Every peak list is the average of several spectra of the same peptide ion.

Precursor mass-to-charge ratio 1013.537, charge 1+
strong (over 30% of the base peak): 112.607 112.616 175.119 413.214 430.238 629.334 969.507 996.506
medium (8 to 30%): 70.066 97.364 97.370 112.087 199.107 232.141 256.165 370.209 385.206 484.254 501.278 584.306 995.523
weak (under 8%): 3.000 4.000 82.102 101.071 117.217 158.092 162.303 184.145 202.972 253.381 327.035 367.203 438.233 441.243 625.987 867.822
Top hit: LAAEQAPTGR - almost certain
Modifications: none
Explained intensity: 50%
Protein: Chemotaxis protein CheA (cheA, P07363)
Protein's organism: Escherichia coli
Marked peaks: imm. P (70.066), imm. Q (101.071), imm. R-NH3 (112.087), y1 (175.119), internal PT (199.107), y2 (232.141), b3 (256.165), b4 (385.206), y4 (430.238), y5-NH3 (484.254), y5 (501.278), b6 (584.306), y6 (629.334), prec-H2O (995.523), prec-NH3 (996.506)

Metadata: The specimen is from Escherichia coli. Peptide fragmentation: HCD.